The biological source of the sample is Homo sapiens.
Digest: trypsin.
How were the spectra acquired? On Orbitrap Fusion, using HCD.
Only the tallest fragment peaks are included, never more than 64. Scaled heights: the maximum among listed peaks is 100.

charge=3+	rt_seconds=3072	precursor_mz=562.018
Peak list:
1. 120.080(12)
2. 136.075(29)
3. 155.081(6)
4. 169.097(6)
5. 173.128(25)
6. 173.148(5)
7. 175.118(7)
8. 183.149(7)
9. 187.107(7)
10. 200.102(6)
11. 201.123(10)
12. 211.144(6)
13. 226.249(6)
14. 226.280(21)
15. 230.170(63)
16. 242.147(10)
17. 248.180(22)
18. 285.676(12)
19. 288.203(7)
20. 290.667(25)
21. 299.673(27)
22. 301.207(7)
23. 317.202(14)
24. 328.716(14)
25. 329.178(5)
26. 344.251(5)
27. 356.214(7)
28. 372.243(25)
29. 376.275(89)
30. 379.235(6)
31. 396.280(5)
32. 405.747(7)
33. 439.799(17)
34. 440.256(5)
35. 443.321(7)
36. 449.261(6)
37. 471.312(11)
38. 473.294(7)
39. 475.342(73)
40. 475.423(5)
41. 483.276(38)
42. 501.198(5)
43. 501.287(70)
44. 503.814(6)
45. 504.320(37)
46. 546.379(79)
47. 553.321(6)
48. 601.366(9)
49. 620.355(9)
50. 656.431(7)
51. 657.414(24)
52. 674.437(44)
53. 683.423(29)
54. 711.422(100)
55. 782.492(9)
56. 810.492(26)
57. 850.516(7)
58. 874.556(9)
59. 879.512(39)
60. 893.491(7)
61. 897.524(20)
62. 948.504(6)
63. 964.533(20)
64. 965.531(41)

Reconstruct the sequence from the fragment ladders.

The precursor appears at m/z 562.018 with charge 3+; its neutral mass is 1683.032 Da.

Reading the y ions from the C-terminus, with water plus a proton (19.018) as the start:
y1 376.275: +357.257 = K(+229.16)
y2 475.342: +99.067 = V
y3 546.379: +71.037 = A
y4 674.437: +128.058 = Q
y6 874.556: +200.119 = maybe L/I + S, or T + V; order not shown
Difference between MH+ and the last y ion: 809.48 = residues left unassigned

b series, read from the N-terminus, beginning at a proton (1.007):
b1 317.202: +316.195 = S with the terminal +229.16
b3 501.287: +184.085 = maybe P + S; order not shown
b5 711.422: +210.135 = maybe L/I + P; order not shown
b6 810.492: +99.070 = V
b7 897.524: +87.032 = S

b 897.524 plus y 674.437 differs from the neutral mass plus two protons by 113.09 = L/I

Together the steps give (+229.16)-S[gap 184.085][gap 210.135]VSLQAVK(+229.16), with each open stretch written as its mass. Each L may be isoleucine.

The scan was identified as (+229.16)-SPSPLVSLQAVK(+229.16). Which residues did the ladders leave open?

The gap of 184.085 is PS, calculated 184.085.
The gap of 210.135 is PL, calculated 210.137.
Total: 1683.034 Da calculated, 1683.032 Da from the precursor.

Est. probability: 99%
Labelled peaks: 376.275 y1, 475.342 y2, 546.379 y3, 674.437 y4, 874.556 y6, 317.202 b1, 501.287 b3, 711.422 b5, 810.492 b6, 897.524 b7, 656.431 y4-H2O, 657.414 y4-NH3, 483.276 b3-H2O, 879.512 b7-H2O, 473.294 a3, 683.423 a5, 782.492 a6, 169.097 internal-VS-H2O, 173.128 internal-SL-CO, 183.149 internal-PL-CO, 187.107 internal-VS, 200.102 internal-QA, 201.123 internal-SL, 211.144 internal-PL, 242.147 internal-LQ, 230.170 tag ion